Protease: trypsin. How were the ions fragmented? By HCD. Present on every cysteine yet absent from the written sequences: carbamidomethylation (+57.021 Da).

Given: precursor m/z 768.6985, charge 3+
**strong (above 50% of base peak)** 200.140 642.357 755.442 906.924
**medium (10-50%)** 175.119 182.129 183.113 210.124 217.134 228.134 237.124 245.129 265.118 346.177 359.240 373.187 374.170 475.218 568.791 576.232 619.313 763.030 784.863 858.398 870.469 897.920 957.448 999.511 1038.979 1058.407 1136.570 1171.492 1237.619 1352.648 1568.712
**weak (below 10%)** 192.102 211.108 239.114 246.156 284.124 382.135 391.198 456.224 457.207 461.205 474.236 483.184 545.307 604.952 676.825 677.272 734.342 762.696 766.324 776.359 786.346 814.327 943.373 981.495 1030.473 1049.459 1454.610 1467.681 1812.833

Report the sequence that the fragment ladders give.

The neutral mass calculated from the precursor m/z 768.6985 and charge 3+ is 2303.074 Da.

y series | from C-terminus | start H2O + H+ (19.018):
y1 175.119: +156.101 = R
y2 246.156: +71.037 = A
y3 359.240: +113.084 = L/I
y(n) 545.307: +186.067 = a mass that would fit W, or A + D, or E + G
y(n) 642.357: +97.050 = P
y(n) 755.442: +113.085 = L/I
y(n) 870.469: +115.027 = D
y(n) 999.511: +129.042 = E
y(n) 1136.570: +137.059 = H
y(n) 1237.619: +101.049 = T
y(n) 1352.648: +115.029 = D
y(n) 1467.681: +115.033 = D
y(n) 1568.712: +101.031 = T
y(n) 1812.833: +244.121 = a mass that would fit F + P, or L/I + M
Going from the last y ion to the whole peptide (MH+): 491.25 = a gap that this step does not resolve

b fragments, read from the N-terminus, starting with one proton (1.007):
b2 228.134: +227.127 = a mass that would fit A + R, or L/I + N, or Q + V
b3 391.198: +163.064 = Y

The complement of y 1812.833 lies 101.06 from b 391.198: T

Together the steps give (227.127 Da)YT(244.121 Da)TDDTHEDLP(186.067 Da)LAR, with each open stretch written as its mass. L = Leu or Ile.

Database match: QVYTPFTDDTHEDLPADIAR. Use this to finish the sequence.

The gap of 227.127 is QV, calculated 227.127.
The gap of 244.121 is PF, calculated 244.121.
The gap of 186.067 is AD, calculated 186.064.
Whole peptide: calculated 2303.071 Da, measured 2303.074.

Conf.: 0.99
Marked peaks: 175.119: y1, 200.140: a2, 210.124: b2-H2O, 211.108: b2-NH3, 217.134: internal PF-CO, 228.134: b2, 237.124: internal YT-CO, 239.114: internal TH, 245.129: internal PF, 246.156: y2, 265.118: internal YT, 284.124: internal PAD, 346.177: internal TPF, 359.240: y3, 373.187: b3-H2O, 374.170: b3-NH3, 382.135: internal HED, 391.198: b3, 461.205: internal PFTD, 474.236: b4-H2O, 475.218: b4-NH3, 483.184: internal DTHE, 545.307: y5, 568.791: y10++, 576.232: internal PFTDD, 619.313: y11++, 642.357: y6, 676.825: y12++, 734.342: y13++, 755.442: y7, 762.696: parent-H2O+++, 763.030: parent-NH3+++, 766.324: b13-H2O++, 784.863: y14++, 858.398: y15++, 870.469: y8, 897.920: y16-H2O++, 906.924: y16++, 957.448: y17++, 981.495: y9-H2O, 999.511: y9, 1030.473: y18-NH3++, 1038.979: y18++, 1049.459: b9-H2O, 1136.570: y10, 1237.619: y11, 1352.648: y12, 1467.681: y13, 1568.712: y14, 1812.833: y16